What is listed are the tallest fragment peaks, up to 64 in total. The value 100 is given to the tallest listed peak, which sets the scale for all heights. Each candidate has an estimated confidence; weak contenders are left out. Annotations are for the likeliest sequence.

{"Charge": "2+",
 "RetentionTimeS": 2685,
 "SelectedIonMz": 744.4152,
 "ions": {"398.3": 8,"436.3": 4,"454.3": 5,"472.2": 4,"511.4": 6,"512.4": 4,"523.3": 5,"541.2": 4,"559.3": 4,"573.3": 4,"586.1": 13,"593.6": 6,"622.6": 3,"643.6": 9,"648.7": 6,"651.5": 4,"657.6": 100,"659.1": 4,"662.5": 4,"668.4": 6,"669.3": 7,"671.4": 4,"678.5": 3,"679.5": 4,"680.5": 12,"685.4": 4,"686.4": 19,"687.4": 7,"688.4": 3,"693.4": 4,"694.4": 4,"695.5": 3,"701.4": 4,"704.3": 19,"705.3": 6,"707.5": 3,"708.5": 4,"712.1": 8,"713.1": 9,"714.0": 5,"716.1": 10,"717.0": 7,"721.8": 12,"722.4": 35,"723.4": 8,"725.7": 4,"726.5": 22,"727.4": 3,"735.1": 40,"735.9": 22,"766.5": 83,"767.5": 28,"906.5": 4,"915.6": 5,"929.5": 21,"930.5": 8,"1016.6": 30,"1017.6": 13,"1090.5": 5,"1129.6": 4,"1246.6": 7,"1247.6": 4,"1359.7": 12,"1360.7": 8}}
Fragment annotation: none
Peptide: unassigned
Observed mass: 1486.816 Da

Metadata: Measured on Orbitrap Fusion ETD (CID). Fragment masses are of low resolution, good to about 0.5 m/z. Source: synthetic peptides.